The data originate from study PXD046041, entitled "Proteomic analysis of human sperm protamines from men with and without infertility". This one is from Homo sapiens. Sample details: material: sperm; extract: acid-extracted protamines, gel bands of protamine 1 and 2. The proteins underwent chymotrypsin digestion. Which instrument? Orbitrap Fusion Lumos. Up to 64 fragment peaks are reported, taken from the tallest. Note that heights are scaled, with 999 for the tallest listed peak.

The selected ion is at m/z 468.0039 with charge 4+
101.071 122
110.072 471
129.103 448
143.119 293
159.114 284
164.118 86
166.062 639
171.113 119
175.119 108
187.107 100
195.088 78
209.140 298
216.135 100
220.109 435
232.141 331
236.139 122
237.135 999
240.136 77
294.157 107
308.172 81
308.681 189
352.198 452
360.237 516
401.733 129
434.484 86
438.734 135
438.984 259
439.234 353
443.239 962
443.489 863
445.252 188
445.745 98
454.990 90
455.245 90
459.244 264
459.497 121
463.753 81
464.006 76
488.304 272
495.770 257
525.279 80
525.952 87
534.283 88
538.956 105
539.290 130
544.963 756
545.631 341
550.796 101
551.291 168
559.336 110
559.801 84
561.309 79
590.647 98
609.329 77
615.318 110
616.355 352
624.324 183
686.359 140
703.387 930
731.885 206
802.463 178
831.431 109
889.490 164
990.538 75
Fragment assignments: 175.12 y1 +R, 232.14 y2 +G, 360.24 y3 +K, 559.34 y5 +AQ, 616.36 y6 +G, 308.68 y6++, 703.39 y7 +S, 352.20 y7++, 802.46 y8 +V, 401.73 y8++, 889.49 y9 +S, 445.25 y9++, 990.54 y10 +T, 495.77 y10++, 559.80 y11++ +Q, 624.32 y12++ +E, 459.24 y13+++ +K, 731.89 y14++ +S, 525.95 y15+++ +L, 544.96 y16+++ +G, 590.65 y17+++ +H, 443.24 y17++++, 237.14 b2 +VH, 294.16 b3 +G, 534.28 b10++, 236.14 y4-NH3++, 686.36 y7-NH3, 550.80 y11-H2O++, 551.29 y11-NH3++, 615.32 y12-H2O++, 525.28 b10-H2O++, 209.14 a2, 463.75 parent-NH3++++, 143.12 int. GL-CO, 159.11 int. SV-CO, 171.11 int. GL, 187.11 int. SV, 195.09 int. HG, 216.14 int. SK, 308.17 int. HGL, 101.07 imm(Q), 110.07 imm(H), 443.49 y17++++ M+1, 464.01 parent-NH3++++ M+1
Likeliest peptide: VHGLSKEQTSVSGAQKGR - firm
Modified residues: none
Share of listed intensity explained: 74%
Cleavages seen: 16 of 17
Protein: Semenogelin-1 (SEMG1, P04279)
Residues: 168-185
Order taken from the database: A14-Q15